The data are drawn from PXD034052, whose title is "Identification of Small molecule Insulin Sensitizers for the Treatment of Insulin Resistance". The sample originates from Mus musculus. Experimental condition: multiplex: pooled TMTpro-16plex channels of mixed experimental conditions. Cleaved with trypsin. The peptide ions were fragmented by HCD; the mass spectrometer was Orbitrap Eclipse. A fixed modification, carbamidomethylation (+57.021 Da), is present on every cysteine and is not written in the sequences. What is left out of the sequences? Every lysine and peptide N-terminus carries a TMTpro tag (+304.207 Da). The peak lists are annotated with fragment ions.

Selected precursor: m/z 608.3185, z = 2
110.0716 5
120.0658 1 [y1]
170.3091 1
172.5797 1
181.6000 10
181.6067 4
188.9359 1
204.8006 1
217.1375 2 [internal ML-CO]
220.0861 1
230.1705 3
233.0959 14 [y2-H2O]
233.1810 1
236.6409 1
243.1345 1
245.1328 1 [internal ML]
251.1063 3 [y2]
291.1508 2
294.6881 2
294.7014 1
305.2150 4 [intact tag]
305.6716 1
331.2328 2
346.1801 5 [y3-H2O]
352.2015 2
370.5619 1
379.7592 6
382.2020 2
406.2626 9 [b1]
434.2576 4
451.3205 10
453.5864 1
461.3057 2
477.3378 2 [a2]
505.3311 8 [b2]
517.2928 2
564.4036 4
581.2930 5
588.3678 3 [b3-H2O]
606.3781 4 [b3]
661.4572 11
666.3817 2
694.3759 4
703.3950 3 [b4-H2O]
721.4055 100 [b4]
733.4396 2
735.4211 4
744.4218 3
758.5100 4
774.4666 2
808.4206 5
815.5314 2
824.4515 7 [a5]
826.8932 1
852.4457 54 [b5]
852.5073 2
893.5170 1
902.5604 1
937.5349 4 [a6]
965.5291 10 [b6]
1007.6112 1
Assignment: TVTDMLMT
Estimated probability: 99%
Calculated monoisotopic mass: 1214.6211 Da
Bond coverage: 7 of 7
Species: Mus musculus
Precursor neutral mass: 1214.622 Da
Termini: one end was not made by the enzyme
Order taken from the database: none